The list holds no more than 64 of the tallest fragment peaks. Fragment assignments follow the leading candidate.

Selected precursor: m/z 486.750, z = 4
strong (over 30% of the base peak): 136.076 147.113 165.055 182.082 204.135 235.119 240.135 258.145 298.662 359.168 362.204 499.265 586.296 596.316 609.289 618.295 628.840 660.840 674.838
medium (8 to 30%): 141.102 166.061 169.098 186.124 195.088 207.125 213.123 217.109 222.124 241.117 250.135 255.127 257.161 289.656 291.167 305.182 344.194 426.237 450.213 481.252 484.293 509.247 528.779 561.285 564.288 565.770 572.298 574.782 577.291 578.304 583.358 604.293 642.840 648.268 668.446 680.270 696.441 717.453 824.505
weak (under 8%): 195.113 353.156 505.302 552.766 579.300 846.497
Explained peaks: 147.113 y1, 204.135 y2, 305.182 y3, 362.204 y4, 499.265 y5, 250.135 y5^2, 596.316 y6, 298.662 y6^2, 359.168 b3, 574.782 b10^2, 618.295 b11^2, 674.838 b12^2, 186.124 y2-H2O, 344.194 y4-H2O, 481.252 y5-H2O, 578.304 y6-H2O, 289.656 y6-H2O^2, 565.770 b10-H2O^2, 609.289 b11-H2O^2, 353.156 int HGTG, 450.213 int PHGTG
Proposed peptide: RSDQM[Oxidation]VRGTTSLPHGTGK (0.99)
Modifications: oxidation on M5; Bonds covered: 9 of 17; Taxon: Nitrospira moscoviensis; Residues the ladder does not order: R1-D3, Q4-T10

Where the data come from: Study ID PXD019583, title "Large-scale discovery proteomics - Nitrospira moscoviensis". Sample organism: Nitrospira moscoviensis. The sample: strain: M-1; genome: NZ_CP011801.1; material: cells; medium: NOB mineral salts medium with nitrite; setting: membrane bioreactor, steady state; extract: membrane protein fraction (DDM solubilised). The digestion used trypsin. The instrument was Q Exactive.